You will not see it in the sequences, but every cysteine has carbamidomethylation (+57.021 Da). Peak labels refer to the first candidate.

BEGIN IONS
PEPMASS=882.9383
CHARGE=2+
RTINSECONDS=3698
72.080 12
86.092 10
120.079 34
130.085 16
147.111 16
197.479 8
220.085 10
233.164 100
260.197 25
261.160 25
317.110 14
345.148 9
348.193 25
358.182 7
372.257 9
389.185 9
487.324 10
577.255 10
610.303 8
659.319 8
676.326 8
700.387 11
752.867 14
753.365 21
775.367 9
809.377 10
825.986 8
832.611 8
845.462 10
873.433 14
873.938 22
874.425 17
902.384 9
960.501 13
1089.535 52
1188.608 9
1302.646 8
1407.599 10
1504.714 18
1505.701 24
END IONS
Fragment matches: y1 +K at 147.11 | y2 +L at 260.20 | y4 +QV at 487.32 | y7 +QTE at 845.46 | y8 +D at 960.50 | y9 +E at 1089.54 | y10 +V at 1188.61 | y11 +N at 1302.65 | y13 +SD at 1504.71 | y13^2 at 752.87 | b2 +FI at 261.16 | b3 +S at 348.19 | b5 +DN at 577.26 | b6 +V at 676.33 | b13 at 1505.70 | y1-NH3 at 130.09 | y6-NH3 at 700.39 | b8-H2O at 902.38 | a2 at 233.16 | precursor-H2O^2 at 873.94 | precursor-NH3^2 at 874.43 | int. SDN at 317.11 | immonium V at 72.08 | immonium F at 120.08 | y13^2+i at 753.37
Shortlist:
  FISDNVEDQTEQVLK | 0.99
Chemical formula: C76H121N19O29
Calculated mass: 1763.8578 Da
Mass error: +2.4 ppm
Share of listed intensity explained: 79%
Bonds covered: 10 of 14
Neutral mass: 1763.862 Da
Stretches of unproven order: F1-I2, Q9-E11, Q12-V13

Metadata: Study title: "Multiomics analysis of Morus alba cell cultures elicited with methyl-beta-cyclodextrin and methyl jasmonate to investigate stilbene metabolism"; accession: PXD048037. The sample is from Morus alba. Sample conditions: material: suspension culture cells; extract: total protein, phenol extraction, tryptic digest. The sample was digested using trypsin. The instrument was 6550 iFunnel Q-TOF LC/MS, and the fragmentation method was CID.